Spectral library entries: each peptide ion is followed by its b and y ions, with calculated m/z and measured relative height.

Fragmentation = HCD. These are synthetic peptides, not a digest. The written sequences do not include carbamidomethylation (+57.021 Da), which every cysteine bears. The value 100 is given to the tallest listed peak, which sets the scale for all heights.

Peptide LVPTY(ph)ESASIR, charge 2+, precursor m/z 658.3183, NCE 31
(1103.48, 13) [y9];
(1006.42, 8) [y8];
(905.38, 7) [y7];
(662.35, 2) [y6];
(552.24, 100) [y9++];
(533.30, 3) [y5];
(503.72, 3) [y8++];
(446.27, 1) [y4];
(375.24, 1) [y3];
(213.16, 2) [b2];
(175.12, 2) [y1]

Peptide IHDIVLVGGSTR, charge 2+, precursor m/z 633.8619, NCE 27
(1016.57, 100) [y10];
(901.55, 26) [y9];
(790.48, 9) [b7];
(788.46, 41) [y8];
(691.41, 12) [b6];
(689.39, 38) [y7];
(578.33, 23) [b5];
(577.32, 76) [y11++];
(576.31, 25) [y6];
(479.26, 23) [b4];
(477.24, 29) [y5];
(420.22, 5) [y4];
(366.18, 39) [b3];
(363.20, 1) [y3];
(276.17, 1) [y2];
(251.15, 67) [b2];
(175.12, 3) [y1]

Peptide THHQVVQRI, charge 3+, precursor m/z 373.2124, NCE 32
(879.52, 4) [y7];
(742.46, 16) [y6];
(614.40, 24) [y5];
(603.30, 7) [b5];
(515.33, 100) [y4];
(508.79, 5) [y8++];
(504.23, 29) [b4];
(440.26, 7) [y7++];
(416.26, 75) [y3];
(376.17, 55) [b3];
(302.15, 6) [b5++];
(288.20, 9) [y2];
(258.17, 2) [y4++];
(252.62, 19) [b4++];
(239.11, 29) [b2];
(188.59, 3) [b3++];
(132.10, 2) [y1]

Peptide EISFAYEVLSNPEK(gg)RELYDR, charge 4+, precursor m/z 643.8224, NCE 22
(1048.52, 6) [y16++];
(1013.01, 6) [y15++];
(939.45, 2) [b8];
(931.47, 15) [y14++];
(866.95, 20) [y13++];
(840.38, 3) [b7];
(817.42, 28) [y12++];
(777.39, 65) [y18+++];
(760.88, 42) [y11++];
(748.37, 27) [y17+++];
(717.36, 13) [y10++];
(711.33, 1) [b6];
(699.35, 100) [y16+++];
(675.67, 59) [y15+++];
(669.67, 1) [b16+++];
(660.34, 24) [y9++];
(621.32, 13) [y14+++];
(611.81, 3) [y8++];
(578.30, 8) [y13+++];
(547.29, 2) [y7++];
(545.28, 6) [y12+++];
(507.59, 3) [y11+++];
(478.58, 1) [y10+++];
(440.56, 3) [y9+++];
(330.17, 1) [b3];
(243.13, 11) [b2];
(175.12, 1) [y1]

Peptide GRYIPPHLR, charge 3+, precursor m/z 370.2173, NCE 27
(619.37, 21) [y5];
(587.33, 3) [b5];
(522.31, 92) [y4];
(490.28, 100) [b4];
(425.26, 46) [y3];
(411.22, 2) [b7++];
(377.19, 25) [b3];
(342.70, 3) [b6++];
(310.19, 26) [y5++];
(294.17, 26) [b5++];
(288.20, 21) [y2];
(261.66, 9) [y4++];
(245.64, 1) [b4++];
(214.13, 8) [b2];
(213.13, 2) [y3++];
(175.12, 21) [y1]

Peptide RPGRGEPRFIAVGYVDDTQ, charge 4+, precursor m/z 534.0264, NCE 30
(943.49, 5) [b17++];
(885.97, 3) [b16++];
(828.46, 5) [b15++];
(778.93, 13) [b14++];
(697.39, 9) [b13++];
(668.88, 2) [b12++];
(663.01, 20) [b18+++];
(653.35, 6) [b6];
(629.33, 100) [b17+++];
(619.35, 1) [b11++];
(590.98, 46) [b16+++];
(552.64, 19) [b15+++];
(519.62, 36) [b14+++];
(465.27, 8) [b13+++];
(446.26, 3) [b12+++];
(327.18, 7) [b6++];
(248.12, 9) [y2];
(147.08, 44) [y1]

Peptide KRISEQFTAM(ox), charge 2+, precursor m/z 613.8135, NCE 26
(1098.52, 4) [y9];
(1061.57, 79) [b9];
(990.54, 57) [b8];
(942.42, 3) [y8];
(889.49, 53) [b7];
(829.34, 2) [y7];
(742.42, 28) [b6];
(531.29, 71) [b9++];
(495.77, 24) [b8++];
(485.32, 3) [b4];
(485.21, 15) [y4];
(445.25, 7) [b7++];
(398.29, 3) [b3];
(371.71, 2) [b6++];
(338.14, 29) [y3];
(285.20, 5) [b2];
(237.09, 73) [y2];
(166.05, 100) [y1]

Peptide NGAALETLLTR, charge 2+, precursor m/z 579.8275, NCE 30
(987.58, 16) [y9];
(916.55, 100) [y8];
(845.51, 78) [y7];
(732.43, 81) [y6];
(603.38, 47) [y5];
(502.33, 10) [y4];
(427.23, 3) [b5];
(423.26, 4) [y7++];
(389.25, 12) [y3];
(314.15, 33) [b4];
(276.17, 7) [y2];
(243.11, 71) [b3];
(175.12, 14) [y1];
(172.07, 47) [b2]

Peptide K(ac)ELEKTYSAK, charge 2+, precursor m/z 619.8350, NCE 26
(1092.56, 24) [b9];
(1068.56, 28) [y9];
(1021.52, 10) [b8];
(939.51, 100) [y8];
(934.49, 13) [b7];
(826.43, 39) [y7];
(771.42, 7) [b6];
(697.39, 35) [y6];
(569.29, 25) [y5];
(546.78, 3) [b9++];
(542.28, 18) [b4];
(534.78, 9) [y9++];
(511.26, 2) [b8++];
(470.26, 8) [y8++];
(468.25, 11) [y4];
(413.24, 27) [b3];
(305.18, 18) [y3];
(300.16, 59) [b2];
(218.15, 18) [y2];
(147.11, 36) [y1]

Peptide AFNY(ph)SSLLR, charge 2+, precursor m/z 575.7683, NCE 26
(1079.49, 1) [y8];
(932.42, 100) [y7];
(863.33, 1) [b7];
(818.38, 33) [y6];
(663.22, 1) [b5];
(576.19, 11) [b4];
(575.35, 44) [y5];
(540.25, 48) [y8++];
(488.32, 12) [y4];
(466.72, 51) [y7++];
(401.29, 6) [y3];
(333.16, 9) [b3];
(288.20, 10) [y2];
(219.11, 32) [b2];
(175.12, 12) [y1]